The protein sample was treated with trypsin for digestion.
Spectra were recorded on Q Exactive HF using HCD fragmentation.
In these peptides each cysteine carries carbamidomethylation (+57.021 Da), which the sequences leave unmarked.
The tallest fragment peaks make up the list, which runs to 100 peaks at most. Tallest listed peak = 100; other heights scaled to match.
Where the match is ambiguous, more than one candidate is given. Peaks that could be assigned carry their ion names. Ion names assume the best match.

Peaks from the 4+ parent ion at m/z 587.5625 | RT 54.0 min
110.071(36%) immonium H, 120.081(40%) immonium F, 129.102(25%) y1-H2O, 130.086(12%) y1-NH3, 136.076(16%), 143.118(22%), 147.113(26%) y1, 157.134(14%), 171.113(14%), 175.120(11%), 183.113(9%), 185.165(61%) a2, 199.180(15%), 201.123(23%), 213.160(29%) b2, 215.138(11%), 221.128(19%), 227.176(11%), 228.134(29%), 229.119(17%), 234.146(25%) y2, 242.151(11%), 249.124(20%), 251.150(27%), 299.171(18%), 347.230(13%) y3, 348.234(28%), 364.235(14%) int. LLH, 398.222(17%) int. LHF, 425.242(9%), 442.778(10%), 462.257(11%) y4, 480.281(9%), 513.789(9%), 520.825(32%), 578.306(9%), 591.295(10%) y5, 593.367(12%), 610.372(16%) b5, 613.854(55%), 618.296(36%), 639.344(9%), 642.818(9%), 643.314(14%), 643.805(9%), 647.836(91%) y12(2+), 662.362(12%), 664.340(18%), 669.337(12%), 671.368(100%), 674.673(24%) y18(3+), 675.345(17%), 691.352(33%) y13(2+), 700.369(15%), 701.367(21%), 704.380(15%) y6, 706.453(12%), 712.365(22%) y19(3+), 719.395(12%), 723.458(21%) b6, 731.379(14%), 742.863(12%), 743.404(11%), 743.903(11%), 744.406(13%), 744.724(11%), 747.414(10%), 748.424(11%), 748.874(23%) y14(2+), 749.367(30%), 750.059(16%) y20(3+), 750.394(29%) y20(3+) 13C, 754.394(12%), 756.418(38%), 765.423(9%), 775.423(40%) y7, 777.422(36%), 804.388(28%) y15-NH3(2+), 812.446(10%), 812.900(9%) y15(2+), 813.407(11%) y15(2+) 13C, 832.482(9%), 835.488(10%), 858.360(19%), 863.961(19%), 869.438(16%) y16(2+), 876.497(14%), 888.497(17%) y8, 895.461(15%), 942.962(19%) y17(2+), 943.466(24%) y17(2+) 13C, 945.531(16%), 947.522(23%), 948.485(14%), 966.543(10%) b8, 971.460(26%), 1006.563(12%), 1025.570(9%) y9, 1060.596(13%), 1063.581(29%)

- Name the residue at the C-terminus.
  K, that is, lysine.

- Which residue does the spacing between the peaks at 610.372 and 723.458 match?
  The distance between the peaks is 113.086, which fits the residue mass of leucine or isoleucine (L/I), 113.084.

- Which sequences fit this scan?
  VLLHFIQDSPGDHIALEDISK [near certain]
Probably mixed in: INAVLADFVGR, charge 2, m/z 587.84; its peaks: y1 175.120, b2 228.134, b3 299.171, y6 664.340, y7 777.422, y8 876.497